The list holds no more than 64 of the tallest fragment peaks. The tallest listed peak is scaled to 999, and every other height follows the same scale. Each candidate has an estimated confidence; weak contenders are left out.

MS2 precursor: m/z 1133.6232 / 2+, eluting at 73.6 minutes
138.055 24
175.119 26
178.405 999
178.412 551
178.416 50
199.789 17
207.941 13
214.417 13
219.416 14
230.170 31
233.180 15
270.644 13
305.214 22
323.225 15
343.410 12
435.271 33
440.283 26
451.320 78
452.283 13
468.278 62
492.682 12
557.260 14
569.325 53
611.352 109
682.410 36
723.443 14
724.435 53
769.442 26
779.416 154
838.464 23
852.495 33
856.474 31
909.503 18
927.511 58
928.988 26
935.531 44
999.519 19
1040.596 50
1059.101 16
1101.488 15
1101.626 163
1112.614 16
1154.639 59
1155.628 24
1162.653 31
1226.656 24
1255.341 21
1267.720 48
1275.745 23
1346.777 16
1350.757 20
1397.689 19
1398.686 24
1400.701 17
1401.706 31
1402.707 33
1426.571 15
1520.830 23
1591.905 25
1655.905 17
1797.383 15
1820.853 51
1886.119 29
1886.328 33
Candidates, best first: {"(tmtpro)-YTISSALNLM(ox)QIC(cam)K(tmtpro)": 0.99}
PTMs: a TMTpro tag on the N-terminus, oxidation on M10, carbamidomethylation on C13 and a TMTpro tag on K14
Matched intensity: 32%
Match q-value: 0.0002
Species: Homo sapiens
Assignments:
138.055 24 unassigned
175.119 26 unassigned
178.405 999 unassigned
178.412 551 unassigned
178.416 50 unassigned
199.789 17 unassigned
207.941 13 unassigned
214.417 13 unassigned
219.416 14 unassigned
230.170 31 unassigned
233.180 15 unassigned
270.644 13 unassigned
305.214 22 cleaved tag
323.225 15 unassigned
343.410 12 unassigned
435.271 33 unassigned
440.283 26 a1
451.320 78 y1
452.283 13 unassigned
468.278 62 b1
492.682 12 unassigned
557.260 14 unassigned
569.325 53 b2
611.352 109 y2
682.410 36 b3
723.443 14 unassigned
724.435 53 y3
769.442 26 b4
779.416 154 unassigned
838.464 23 b5-H2O
852.495 33 y4
856.474 31 b5
909.503 18 b6-H2O
927.511 58 b6
928.988 26 unassigned
935.531 44 y5-CH4SO
999.519 19 unassigned
1040.596 50 b7
1059.101 16 unassigned
1101.488 15 unassigned
1101.626 163 parent-CH4SO^2
1112.614 16 y6
1154.639 59 b8
1155.628 24 unassigned
1162.653 31 y7-CH4SO
1226.656 24 y7
1255.341 21 unassigned
1267.720 48 b9
1275.745 23 y8-CH4SO
1346.777 16 y9-CH4SO
1350.757 20 b10-CH4SO
1397.689 19 unassigned
1398.686 24 unassigned
1400.701 17 unassigned
1401.706 31 unassigned
1402.707 33 unassigned
1426.571 15 unassigned
1520.830 23 unassigned
1591.905 25 b12-CH4SO
1655.905 17 b12
1797.383 15 unassigned
1820.853 51 unassigned
1886.119 29 unassigned
1886.328 33 unassigned

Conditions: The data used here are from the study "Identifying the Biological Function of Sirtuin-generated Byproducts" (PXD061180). Organism(s): Homo sapiens. The sample: strain: HCT116; material: cell lysate; extract: soluble fraction after 48-58 °C heat gradient; multiplexed treatments: water control, O-acetyl-ADP-ribose, ADP-ribose, nicotinamide, NAD, AMP (1 mM each). Digest: trypsin. MS2 spectra: HCD, acquired on Orbitrap Fusion Lumos.